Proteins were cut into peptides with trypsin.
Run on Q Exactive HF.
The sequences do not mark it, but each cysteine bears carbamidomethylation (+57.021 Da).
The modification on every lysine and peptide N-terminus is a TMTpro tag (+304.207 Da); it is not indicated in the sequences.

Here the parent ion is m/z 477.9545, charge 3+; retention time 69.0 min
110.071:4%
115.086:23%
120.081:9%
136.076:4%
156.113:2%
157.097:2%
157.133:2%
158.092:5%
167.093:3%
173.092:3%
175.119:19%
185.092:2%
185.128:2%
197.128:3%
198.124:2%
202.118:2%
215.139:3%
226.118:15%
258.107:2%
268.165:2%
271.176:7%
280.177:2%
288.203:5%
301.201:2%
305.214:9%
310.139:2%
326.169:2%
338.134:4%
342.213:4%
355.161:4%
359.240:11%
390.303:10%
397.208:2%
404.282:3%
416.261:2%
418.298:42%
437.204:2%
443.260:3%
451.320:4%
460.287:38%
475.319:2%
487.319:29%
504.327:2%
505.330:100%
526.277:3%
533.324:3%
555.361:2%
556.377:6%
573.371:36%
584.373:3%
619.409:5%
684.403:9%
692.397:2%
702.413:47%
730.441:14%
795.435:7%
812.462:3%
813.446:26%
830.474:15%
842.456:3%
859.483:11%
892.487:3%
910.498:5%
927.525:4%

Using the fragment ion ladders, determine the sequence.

With a charge of 3+, the precursor at m/z 477.9545 amounts to 1430.842 Da as a neutral molecule.

Beginning at water plus a proton (19.018), read the y ions from the C-terminus:
y1 175.119: +156.101 = R
y2 288.203: +113.084 = L/I
y3 359.240: +71.037 = A
y4 460.287: +101.047 = T
y5 573.371: +113.084 = L/I
y6 702.413: +129.042 = E
y7 830.474: +128.061 = Q
y8 927.525: +97.051 = P
From the end of the y ladder to the whole peptide (MH+): 504.32 = a gap, perhaps L/I + S, or T + V, after taking off the terminal +304.21

b-ion series, N-terminus onward, starting at 1.007 (a proton):
b1 418.298: +417.291 = L/I with the terminal +304.21
b2 505.330: +87.032 = S
b4 730.441: +225.111 = a gap, perhaps P + Q
b5 859.483: +129.042 = E

Result: LSPQELTALR, 1430.842 Da (calculated). Note that the steps do not separate L from I.

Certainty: very strong
Identified fragments: 505.33 -> b2, 702.41 -> y6, 418.30 -> b1, 460.29 -> y4, 573.37 -> y5, 487.32 -> b2-H2O, 813.45 -> y7-NH3, 175.12 -> y1, 830.47 -> y7, 226.12 -> internal-PQ, 730.44 -> b4, 859.48 -> b5, 359.24 -> y3, 390.30 -> a1, 684.40 -> y6-H2O, 305.21 -> cleaved tag, 271.18 -> y2-NH3, 910.50 -> y8-NH3, 288.20 -> y2, 158.09 -> y1-NH3, 355.16 -> internal-PQE, 342.21 -> y3-NH3, 927.53 -> y8, 812.46 -> y7-H2O, 842.46 -> b5-NH3, 173.09 -> internal-TA, 215.14 -> internal-LT, 443.26 -> y4-NH3, 197.13 -> internal-LT-H2O, 584.37 -> b3-H2O, 185.09 -> internal-SP, 157.13 -> internal-AL-CO, 198.12 -> internal-PQ-CO, 555.36 -> y5-H2O, 258.11 -> internal-QE, 157.10 -> internal-SP-CO, 185.13 -> internal-AL